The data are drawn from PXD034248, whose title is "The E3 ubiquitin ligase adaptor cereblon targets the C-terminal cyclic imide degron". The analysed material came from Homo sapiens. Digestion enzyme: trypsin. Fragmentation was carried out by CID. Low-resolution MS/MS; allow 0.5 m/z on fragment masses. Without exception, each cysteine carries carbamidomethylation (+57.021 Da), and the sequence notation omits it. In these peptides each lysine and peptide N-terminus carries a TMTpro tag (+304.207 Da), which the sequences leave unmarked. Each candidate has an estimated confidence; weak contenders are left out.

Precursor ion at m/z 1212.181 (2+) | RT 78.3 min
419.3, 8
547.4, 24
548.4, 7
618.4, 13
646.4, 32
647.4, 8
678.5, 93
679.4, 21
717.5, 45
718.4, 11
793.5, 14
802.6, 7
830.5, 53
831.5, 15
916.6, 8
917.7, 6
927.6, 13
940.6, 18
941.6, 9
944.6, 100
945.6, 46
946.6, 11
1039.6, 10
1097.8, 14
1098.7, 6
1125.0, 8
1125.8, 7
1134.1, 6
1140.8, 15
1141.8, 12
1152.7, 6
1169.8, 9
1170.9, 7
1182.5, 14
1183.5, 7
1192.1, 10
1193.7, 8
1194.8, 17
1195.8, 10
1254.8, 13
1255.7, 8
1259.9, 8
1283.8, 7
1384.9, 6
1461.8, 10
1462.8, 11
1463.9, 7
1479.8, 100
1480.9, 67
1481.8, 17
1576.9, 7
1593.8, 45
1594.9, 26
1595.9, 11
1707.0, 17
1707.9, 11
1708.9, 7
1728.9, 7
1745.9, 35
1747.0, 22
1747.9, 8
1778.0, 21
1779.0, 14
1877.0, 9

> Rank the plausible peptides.
NQVALNPQNTVFDAKR
Est. probability: 99%

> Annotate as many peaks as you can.
678.5 → y3
793.5 → y4
940.6 → y5
1039.6 → y6
1140.8 → y7
1254.8 → y8
1479.8 → y10
1593.8 → y11
1707.0 → y12
1778.0 → y13
1877.0 → y14
419.3 → b1
547.4 → b2
646.4 → b3
717.5 → b4
830.5 → b5
944.6 → b6
1169.8 → b8
1283.8 → b9
1384.9 → b10
1745.9 → b13
1461.8 → y10-H2O
1462.8 → y10-NH3
1576.9 → y11-NH3
927.6 → b6-NH3
1152.7 → b8-NH3
1728.9 → b13-NH3
618.4 → a3
802.6 → a5
916.6 → a6
548.4 → b2 iso1
647.4 → b3 iso1
679.4 → y3 iso1
718.4 → b4 iso1
831.5 → b5 iso1
941.6 → y5 iso1
945.6 → b6 iso1
1141.8 → y7 iso1
1170.9 → b8 iso1
1463.9 → y10-NH3 iso1
1480.9 → y10 iso1
1594.9 → y11 iso1
1707.9 → y12 iso1
1747.0 → b13 iso1
1779.0 → y13 iso1